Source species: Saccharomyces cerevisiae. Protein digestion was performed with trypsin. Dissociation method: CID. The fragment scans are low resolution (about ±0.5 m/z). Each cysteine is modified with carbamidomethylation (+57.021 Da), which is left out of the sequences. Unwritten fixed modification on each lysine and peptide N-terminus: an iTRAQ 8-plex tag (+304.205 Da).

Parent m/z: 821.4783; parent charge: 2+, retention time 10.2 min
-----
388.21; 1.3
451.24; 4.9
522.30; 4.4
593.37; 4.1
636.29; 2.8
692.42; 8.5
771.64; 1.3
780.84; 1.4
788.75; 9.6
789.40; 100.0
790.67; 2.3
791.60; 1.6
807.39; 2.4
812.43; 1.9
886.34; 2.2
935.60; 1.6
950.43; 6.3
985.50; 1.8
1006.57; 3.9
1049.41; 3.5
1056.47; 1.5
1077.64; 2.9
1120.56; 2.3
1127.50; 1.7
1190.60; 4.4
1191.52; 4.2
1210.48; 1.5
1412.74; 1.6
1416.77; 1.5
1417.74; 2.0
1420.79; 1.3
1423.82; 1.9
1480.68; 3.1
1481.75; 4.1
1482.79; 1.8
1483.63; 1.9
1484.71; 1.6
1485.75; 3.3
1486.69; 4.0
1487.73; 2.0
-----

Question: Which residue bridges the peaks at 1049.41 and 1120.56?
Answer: The peaks are 71.15 apart, matching alanine (A) with residue mass 71.04.

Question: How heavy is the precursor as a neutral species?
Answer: Neutral mass = 2 × (m/z − 1.00728) = 1640.942 Da.

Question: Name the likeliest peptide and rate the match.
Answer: M(ox)LAAQDVAAK
ID confidence: secure, 99%

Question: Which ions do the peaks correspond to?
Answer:
- y(1)+, 451.24
- y(2)+, 522.30
- y(3)+, 593.37
- b(3)+, 636.29
- y(4)+, 692.42
- y(5)-H2O+, 789.40
- b(6)+, 950.43
- y(7)+, 1006.57
- b(7)+, 1049.41
- y(8)+, 1077.64
- b(8)+, 1120.56
- y(9)+, 1190.60

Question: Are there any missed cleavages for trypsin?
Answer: Zero missed sites.

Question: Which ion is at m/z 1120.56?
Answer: m/z 1120.56: b(8)+, the first 8 residues (MLAAQDVA), charge 1+.